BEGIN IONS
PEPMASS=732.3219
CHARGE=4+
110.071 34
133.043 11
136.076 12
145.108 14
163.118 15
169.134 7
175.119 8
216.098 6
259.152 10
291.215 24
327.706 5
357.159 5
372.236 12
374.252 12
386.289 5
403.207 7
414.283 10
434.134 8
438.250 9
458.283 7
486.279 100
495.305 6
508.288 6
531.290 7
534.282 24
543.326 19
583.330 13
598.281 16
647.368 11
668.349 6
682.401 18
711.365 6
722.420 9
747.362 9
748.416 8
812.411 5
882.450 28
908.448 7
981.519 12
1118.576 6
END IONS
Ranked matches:
1. [iTRAQ4plex]-NLNPVC[Carbamidomethyl]GTDMNTYSNEC[Carbamidomethyl]TLC[Carbamidomethyl]M[Oxidation]K[iTRAQ4plex] - 90%
Mods: an iTRAQ 4-plex tag on the N-terminus, carbamidomethylation on C6, carbamidomethylation on C17, carbamidomethylation on C20, oxidation on M21 and an iTRAQ 4-plex tag on K22
Calculated mass: 2925.2679 Da
Mass error: -3.2 ppm
Explained intensity: 63%
Backbone bonds with an ion: 10 of 21
Species: Mus musculus
Observed mass: 2925.258 Da
Stretches of unproven order: C6-C17
Peak labels: 291.215 y1; 438.250 y2; 598.281 y3; 711.365 y4; 812.411 y5; 259.152 b1; 372.236 b2; 486.279 b3; 583.330 b4; 682.401 b5; 374.252 y2-CH4SO; 534.282 y3-CH4SO; 647.368 y4-CH4SO; 748.416 y5-CH4SO; 908.448 y6-CH4SO; 458.283 a3; 216.098 internal NT; 357.159 internal PVC[Carbamidomethyl]; 434.134 internal C[Carbamidomethyl]GTD; 133.043 C(cam) immonium; 136.076 Y immonium; 145.108 cleaved tag

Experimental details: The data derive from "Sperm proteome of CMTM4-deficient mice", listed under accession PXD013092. In terms of species, the sample is from Mus musculus. Sample details: material: sperm; itraq mix: Cmtm4 knockout and wild type. Enzyme used for proteolysis: trypsin. Analysis was carried out on Q Exactive.